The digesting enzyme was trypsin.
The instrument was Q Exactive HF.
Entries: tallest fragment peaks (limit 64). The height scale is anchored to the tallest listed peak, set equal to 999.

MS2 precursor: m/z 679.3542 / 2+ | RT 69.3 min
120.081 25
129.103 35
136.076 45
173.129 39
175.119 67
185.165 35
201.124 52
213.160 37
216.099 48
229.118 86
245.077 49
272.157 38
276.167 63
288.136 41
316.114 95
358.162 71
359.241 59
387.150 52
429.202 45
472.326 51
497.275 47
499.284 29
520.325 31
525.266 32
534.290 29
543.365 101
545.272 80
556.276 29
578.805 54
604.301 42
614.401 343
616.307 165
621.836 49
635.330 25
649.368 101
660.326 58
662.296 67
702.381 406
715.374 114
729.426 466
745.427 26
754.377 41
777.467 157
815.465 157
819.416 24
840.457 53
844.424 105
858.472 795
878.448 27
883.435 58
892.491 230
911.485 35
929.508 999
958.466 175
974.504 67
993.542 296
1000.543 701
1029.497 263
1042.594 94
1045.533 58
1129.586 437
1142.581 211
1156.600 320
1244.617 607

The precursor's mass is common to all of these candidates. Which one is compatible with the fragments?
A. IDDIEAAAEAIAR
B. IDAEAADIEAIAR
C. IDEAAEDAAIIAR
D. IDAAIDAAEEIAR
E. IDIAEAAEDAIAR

C
b and y ions that find a matching peak: 5 for A, 8 for B, 14 for C, 5 for D and 5 for E.

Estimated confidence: 99%
Annotated peaks: y1 = 175.12, a2 = 201.12, b2 = 229.12, int. DE = 245.08, int. DEA = 316.11, b3 = 358.16, y3 = 359.24, int. DEAA = 387.15, b4 = 429.20, y4 = 472.33, y5 = 543.37, y6 = 614.40, y7 = 729.43, y8-H2O = 840.46, y8 = 858.47, y9 = 929.51, y10 = 1000.54, y11 = 1129.59, y12 = 1244.62
Likely also present: LVLANEVAGPDTR (2+), giving b2 = 213.16, y2 = 276.17, y5 = 545.27, y6 = 616.31, y7 = 715.37, y8 = 844.42, y9 = 958.47, y10 = 1029.50, y11 = 1142.58